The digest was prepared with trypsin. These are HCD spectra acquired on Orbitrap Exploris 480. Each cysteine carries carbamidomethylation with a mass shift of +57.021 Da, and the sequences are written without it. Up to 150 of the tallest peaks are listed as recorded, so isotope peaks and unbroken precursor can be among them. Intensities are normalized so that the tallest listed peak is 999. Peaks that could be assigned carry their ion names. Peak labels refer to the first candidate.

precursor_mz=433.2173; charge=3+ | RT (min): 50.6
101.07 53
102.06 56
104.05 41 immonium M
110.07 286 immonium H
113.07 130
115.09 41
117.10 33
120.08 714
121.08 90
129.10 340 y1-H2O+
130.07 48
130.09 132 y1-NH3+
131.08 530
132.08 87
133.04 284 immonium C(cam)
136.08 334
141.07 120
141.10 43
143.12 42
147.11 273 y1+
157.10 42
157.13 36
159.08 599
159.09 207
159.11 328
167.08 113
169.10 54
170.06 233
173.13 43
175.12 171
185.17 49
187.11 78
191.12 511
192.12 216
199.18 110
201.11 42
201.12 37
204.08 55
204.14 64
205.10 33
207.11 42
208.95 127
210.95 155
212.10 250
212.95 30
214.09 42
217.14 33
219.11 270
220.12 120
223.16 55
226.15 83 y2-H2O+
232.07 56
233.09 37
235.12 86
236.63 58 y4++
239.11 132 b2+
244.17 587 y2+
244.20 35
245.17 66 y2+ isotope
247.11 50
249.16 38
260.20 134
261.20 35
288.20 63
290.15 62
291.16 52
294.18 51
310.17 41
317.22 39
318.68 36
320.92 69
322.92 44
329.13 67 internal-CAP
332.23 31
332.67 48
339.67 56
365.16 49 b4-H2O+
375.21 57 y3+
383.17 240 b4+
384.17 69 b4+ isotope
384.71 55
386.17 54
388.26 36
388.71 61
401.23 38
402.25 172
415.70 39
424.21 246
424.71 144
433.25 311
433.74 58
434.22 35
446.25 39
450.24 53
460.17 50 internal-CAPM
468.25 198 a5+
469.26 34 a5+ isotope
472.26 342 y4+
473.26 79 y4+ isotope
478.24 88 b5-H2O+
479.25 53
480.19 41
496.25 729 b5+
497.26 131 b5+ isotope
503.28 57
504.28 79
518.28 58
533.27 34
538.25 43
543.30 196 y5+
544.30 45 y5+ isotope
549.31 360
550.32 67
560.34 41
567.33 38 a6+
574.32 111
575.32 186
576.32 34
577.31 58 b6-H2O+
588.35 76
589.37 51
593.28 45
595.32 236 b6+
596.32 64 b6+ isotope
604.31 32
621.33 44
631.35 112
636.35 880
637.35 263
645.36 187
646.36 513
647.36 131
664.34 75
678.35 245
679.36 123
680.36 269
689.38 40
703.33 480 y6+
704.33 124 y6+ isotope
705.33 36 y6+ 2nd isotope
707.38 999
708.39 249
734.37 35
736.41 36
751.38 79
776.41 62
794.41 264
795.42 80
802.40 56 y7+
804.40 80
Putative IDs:
- HTSGIVCAPMPK, secure
Mods: only the fixed ones; Elemental formula: C55H92N16O16S2; Calculated monoisotopic mass: 1296.6319 Da; Error: -1.4 ppm; Share of listed intensity explained: 28%; Cleavages seen: 9 of 11; Observed mass: 1296.630 Da
Likely also present: AFAAGADLK, 2+, precursor 432.24. Ions: 219.11 -> b2+, 260.20 -> y2+, 290.15 -> b3+, 503.28 -> y5+, 574.32 -> y6+, 645.36 -> y7+